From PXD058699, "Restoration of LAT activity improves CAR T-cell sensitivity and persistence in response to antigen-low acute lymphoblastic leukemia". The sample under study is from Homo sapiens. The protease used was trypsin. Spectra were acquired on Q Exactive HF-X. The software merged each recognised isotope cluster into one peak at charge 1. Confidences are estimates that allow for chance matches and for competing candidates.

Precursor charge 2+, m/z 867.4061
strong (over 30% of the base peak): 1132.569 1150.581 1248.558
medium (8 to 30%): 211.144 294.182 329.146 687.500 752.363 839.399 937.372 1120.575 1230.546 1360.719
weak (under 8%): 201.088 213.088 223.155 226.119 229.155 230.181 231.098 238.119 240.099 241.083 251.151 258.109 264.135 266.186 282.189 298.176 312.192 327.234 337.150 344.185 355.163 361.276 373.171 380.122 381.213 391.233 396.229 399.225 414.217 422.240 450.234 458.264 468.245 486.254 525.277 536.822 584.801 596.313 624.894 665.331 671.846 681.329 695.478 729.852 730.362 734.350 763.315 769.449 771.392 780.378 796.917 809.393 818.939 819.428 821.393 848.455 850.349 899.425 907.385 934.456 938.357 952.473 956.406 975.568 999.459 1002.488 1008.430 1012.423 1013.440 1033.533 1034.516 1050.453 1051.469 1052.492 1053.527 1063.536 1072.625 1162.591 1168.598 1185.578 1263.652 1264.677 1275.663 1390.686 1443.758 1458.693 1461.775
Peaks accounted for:
m/z 282.19: y2 +TR[Label:13C(6)]
m/z 396.23: y3 +N
m/z 525.28: y4 +E
m/z 596.31: y5 +A
m/z 763.32: y6 +S[Phospho]
m/z 850.35: y7 +S
m/z 937.37: y8 +S
m/z 1050.45: y9 +I
m/z 1248.56: y11 +PT
m/z 681.33: y12^2+ +L
m/z 1458.69: y13 +P
m/z 729.85: y13^2+
m/z 780.38: y14^2+ +T
m/z 373.17: b4
m/z 486.25: b5 +L
m/z 665.33: y6-H3PO4
m/z 752.36: y7-H3PO4
m/z 839.40: y8-H3PO4
m/z 952.47: y9-H3PO4
m/z 1053.53: y10-H3PO4
m/z 1150.58: y11-H3PO4
m/z 1230.55: y11-H2O
m/z 1263.65: y12-H3PO4
m/z 1360.72: y13-H3PO4
m/z 1461.78: y14-H3PO4
m/z 258.11: b3-H2O
m/z 355.16: b4-H2O
m/z 468.25: b5-H2O
m/z 458.26: a5
m/z 201.09: int. AE
m/z 211.14: int. PL
m/z 294.18: int. TPL-H2O
m/z 312.19: int. TPL
m/z 399.23: int. STPL
Ranked matches:
  SSTPLPTISSS[Phospho]AENTR[Label:13C(6)] (high)
Modified residues: phosphorylation on S11 and a heavy SILAC label on R16 | Monoisotopic mass: 1732.7976 Da | Explained intensity: 62% | Bond coverage: 12 of 15 | Protein's organism: Homo sapiens | Order not shown by the fragments: P6-T7, T15-R16